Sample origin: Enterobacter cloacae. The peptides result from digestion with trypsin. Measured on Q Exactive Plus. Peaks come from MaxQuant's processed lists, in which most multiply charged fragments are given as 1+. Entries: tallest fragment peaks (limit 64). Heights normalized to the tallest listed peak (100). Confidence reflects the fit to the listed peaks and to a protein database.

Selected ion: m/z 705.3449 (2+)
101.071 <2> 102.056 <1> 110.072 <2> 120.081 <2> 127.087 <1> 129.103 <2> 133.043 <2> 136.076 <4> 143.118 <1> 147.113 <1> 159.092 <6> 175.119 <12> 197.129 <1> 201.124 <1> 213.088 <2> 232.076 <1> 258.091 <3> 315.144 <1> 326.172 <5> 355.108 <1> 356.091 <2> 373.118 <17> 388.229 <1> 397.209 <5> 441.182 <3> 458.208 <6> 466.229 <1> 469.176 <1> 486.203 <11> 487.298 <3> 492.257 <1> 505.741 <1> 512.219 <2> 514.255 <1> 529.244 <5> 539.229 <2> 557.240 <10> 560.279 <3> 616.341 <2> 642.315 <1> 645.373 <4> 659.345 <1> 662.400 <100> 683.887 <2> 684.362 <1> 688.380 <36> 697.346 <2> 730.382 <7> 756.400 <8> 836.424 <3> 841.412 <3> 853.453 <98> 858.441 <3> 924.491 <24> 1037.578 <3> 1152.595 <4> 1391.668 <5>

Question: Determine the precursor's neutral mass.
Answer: In daltons, 1408.675, from (m/z − 1.00728) × 2.

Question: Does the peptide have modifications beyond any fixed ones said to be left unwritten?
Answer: Yes: carbamidomethylation on C1.

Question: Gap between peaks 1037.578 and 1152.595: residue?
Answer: The step is 115.017; aspartate (D) has residue mass 115.027 and matches it.

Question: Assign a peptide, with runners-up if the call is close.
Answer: C(+57.02)PDLAPPVGQAER
Probability correct: 99%

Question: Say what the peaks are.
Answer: 101.071: immonium Q | 102.056: immonium E | 133.043: a1+ | 175.119: y1+ | 197.129: internal PV | 213.088: internal PD | 258.091: b2+ | 326.172: internal PDL | 355.108: b3-H2O+ | 373.118: b3+ | 397.209: internal PDLA | 458.208: a4+ | 486.203: b4+ | 529.244: a5+ | 539.229: b5-H2O+ | 557.240: b5+ | 560.279: y5+ | 642.315: y6-NH3+ | 659.345: y6+ | 756.400: y7+ | 836.424: y8-NH3+ | 853.453: y8+ | 924.491: y9+ | 1037.578: y10+ | 1152.595: y11+

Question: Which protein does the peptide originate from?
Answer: Glutathione S-transferase family protein (P3S46_21675, A0AAW6NU36), residues 78 to 90; it is shared, with other genes numbering 4.